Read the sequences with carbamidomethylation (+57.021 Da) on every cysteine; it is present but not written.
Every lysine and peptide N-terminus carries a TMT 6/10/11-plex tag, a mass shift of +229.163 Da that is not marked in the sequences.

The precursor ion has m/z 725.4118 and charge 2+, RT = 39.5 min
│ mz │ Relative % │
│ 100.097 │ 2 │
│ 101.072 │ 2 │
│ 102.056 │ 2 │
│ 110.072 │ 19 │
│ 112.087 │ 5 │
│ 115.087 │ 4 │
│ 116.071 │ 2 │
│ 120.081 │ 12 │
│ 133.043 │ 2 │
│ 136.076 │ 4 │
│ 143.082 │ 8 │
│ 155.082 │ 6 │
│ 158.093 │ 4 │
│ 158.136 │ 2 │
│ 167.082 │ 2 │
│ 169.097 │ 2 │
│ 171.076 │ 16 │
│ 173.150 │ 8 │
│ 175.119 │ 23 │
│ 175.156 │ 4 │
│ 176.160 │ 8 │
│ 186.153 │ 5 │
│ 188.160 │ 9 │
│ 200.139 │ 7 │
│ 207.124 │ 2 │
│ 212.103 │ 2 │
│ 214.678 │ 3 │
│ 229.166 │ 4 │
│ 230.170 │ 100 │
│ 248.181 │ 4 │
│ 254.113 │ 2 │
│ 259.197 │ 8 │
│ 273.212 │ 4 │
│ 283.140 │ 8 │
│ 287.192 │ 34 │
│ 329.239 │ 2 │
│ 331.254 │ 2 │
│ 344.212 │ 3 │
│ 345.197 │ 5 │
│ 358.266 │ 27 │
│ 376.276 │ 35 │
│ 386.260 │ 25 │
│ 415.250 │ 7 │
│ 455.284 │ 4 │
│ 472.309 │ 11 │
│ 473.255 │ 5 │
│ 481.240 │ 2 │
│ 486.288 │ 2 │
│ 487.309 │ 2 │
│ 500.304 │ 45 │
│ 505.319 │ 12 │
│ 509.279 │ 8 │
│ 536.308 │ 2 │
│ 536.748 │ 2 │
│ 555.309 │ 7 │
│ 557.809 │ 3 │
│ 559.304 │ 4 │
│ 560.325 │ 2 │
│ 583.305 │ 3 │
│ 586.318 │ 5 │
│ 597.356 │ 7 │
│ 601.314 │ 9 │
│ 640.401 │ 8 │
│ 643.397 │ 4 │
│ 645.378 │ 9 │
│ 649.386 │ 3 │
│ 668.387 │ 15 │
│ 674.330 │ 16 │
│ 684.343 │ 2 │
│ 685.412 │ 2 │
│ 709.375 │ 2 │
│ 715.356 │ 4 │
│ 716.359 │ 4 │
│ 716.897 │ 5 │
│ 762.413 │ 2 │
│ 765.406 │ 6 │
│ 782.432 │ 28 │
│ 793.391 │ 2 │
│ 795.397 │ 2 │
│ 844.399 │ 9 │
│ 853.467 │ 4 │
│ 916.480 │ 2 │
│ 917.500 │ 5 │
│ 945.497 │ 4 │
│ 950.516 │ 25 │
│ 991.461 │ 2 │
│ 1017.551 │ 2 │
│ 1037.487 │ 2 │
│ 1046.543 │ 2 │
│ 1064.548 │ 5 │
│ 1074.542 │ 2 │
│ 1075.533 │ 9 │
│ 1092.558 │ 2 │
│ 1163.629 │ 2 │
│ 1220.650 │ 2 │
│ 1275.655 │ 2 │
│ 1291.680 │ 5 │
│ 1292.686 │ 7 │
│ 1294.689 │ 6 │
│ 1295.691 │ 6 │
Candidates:
* GVNPANYEK, 0.99
Mods: only the fixed ones
Theoretical neutral mass: 1448.8029 Da
Mass error: +4.2 ppm
Intensity explained: 54%
Species: Mus musculus
Measured neutral mass: 1448.809 Da
Residues whose order the peaks leave open: none
Labelled peaks: 376.276: y1 +K, 505.319: y2 +E, 853.467: y5 +ANY, 950.516: y6 +P, 1163.629: y8 +VN, 287.192: b1 +G, 386.260: b2 +V, 500.304: b3 +N, 597.356: b4 +P, 668.387: b5 +A, 782.432: b6 +N, 945.497: b7 +Y, 1074.542: b8 +E, 487.309: y2-H2O, 1046.543: y7-H2O, 765.406: b6-NH3, 259.197: a1, 358.266: a2, 472.309: a3, 640.401: a5, 917.500: a7, 716.897: precursor-NH3++, 283.140: NPA internal, 102.056: E immonium, 136.076: Y immonium, 230.170: cleaved tag

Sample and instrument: Taxon: Mus musculus. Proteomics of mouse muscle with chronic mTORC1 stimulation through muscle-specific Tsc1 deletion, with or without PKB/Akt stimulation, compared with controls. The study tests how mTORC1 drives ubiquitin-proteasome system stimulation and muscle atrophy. The sample: material: skeletal muscle. Protein cleavage by trypsin. MS instrument: Q Exactive HF.